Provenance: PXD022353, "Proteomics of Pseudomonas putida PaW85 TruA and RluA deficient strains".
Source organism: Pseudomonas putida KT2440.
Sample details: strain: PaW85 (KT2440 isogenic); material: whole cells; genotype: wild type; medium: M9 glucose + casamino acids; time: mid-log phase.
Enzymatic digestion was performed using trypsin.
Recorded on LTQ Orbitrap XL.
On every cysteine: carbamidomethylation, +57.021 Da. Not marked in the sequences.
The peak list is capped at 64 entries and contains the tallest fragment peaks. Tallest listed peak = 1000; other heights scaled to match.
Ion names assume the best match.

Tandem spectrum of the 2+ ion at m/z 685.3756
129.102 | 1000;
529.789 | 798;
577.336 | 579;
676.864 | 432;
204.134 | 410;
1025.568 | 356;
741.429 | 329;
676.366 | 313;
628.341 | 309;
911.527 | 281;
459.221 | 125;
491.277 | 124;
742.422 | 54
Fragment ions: y2 +GK 204.134 | y5 +TSV 491.277 | y6 +H 628.341 | y7 +I 741.429 | y9 +GI 911.527 | y10 +N 1025.568 | y11++ +K 577.336 | b4 459.221 | b7 +GII 742.422 | y1-H2O 129.102 | precursor-H2O++ 676.366 | precursor-NH3++ 676.864
Rank 1: TDKNGIIHTSVGK
Chance of being right: 99%
PTMs: none | Monoisotopic mass: 1368.7361 Da | Bonds covered: 7 of 12 | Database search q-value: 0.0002 | Source protein: Large ribosomal subunit protein uL1 (rplA, Q88QP4) | Position in protein: 165-177 | Organism: Pseudomonas putida